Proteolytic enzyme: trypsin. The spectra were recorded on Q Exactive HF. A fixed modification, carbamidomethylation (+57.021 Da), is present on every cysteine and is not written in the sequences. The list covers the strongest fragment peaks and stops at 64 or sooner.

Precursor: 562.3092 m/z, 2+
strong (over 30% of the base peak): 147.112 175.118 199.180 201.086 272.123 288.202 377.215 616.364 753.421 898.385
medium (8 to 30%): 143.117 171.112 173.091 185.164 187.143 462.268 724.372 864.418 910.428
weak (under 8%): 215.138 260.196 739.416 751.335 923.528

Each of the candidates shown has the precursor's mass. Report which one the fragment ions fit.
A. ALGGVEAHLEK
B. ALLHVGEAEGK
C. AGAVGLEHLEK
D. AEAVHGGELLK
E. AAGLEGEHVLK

The answer is D. Tally of matched b and y ions: 1 for A, 1 for B, 1 for C, 11 for D and 3 for E.

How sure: 99%
Assigned peaks: 143.117 [internal-AV-CO], 147.112 [y1], 171.112 [internal-AV], 173.091 [a2], 201.086 [b2], 260.196 [y2], 272.123 [b3], 377.215 [y7^2], 462.268 [y9^2], 616.364 [y6], 751.335 [b8], 753.421 [y7], 864.418 [b9], 923.528 [y9]